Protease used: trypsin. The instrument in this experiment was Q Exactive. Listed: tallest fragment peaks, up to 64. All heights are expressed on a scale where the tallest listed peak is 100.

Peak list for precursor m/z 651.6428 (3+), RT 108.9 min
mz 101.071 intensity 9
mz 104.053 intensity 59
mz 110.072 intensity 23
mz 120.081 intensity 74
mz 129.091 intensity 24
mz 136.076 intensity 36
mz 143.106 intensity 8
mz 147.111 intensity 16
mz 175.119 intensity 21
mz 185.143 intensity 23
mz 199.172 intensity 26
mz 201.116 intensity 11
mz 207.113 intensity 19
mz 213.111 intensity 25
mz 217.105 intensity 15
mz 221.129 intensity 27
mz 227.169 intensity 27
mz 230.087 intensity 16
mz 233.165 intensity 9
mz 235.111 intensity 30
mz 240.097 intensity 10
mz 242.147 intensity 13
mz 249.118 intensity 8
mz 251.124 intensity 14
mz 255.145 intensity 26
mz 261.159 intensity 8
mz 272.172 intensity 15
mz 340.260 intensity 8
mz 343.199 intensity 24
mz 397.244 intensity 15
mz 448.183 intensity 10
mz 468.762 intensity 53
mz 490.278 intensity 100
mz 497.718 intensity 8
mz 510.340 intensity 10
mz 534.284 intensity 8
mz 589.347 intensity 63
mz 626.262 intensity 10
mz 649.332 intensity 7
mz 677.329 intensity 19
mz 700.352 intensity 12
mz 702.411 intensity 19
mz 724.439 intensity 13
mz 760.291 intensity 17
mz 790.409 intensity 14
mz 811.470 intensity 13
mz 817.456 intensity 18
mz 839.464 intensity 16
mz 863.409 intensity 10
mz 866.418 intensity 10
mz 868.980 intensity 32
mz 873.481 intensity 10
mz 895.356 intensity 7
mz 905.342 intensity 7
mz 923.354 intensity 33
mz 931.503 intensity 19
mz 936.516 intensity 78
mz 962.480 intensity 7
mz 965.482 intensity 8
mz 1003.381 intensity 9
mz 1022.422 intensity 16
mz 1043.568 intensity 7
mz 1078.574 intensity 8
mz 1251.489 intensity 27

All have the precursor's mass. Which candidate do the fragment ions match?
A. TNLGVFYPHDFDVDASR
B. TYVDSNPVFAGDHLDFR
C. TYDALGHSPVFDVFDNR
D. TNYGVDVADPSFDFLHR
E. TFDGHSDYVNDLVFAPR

E - TFDGHSDYVNDLVFAPR. Matches (b and y ions) = 1 for A, 1 for B, 1 for C, 1 for D and 10 for E.

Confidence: 99%
Assigned peaks: 175.119 (y1+) | 272.172 (y2+) | 490.278 (y4+) | 589.347 (y5+) | 817.456 (y7+) | 931.503 (y8+) | 760.291 (b7+) | 923.354 (b8+) | 1022.422 (b9+) | 1251.489 (b11+) | 255.145 (y2-NH3+) | 905.342 (b8-H2O+) | 221.129 (a2+) | 895.356 (a8+) | 110.072 (H immonium) | 120.081 (F immonium) | 136.076 (Y immonium)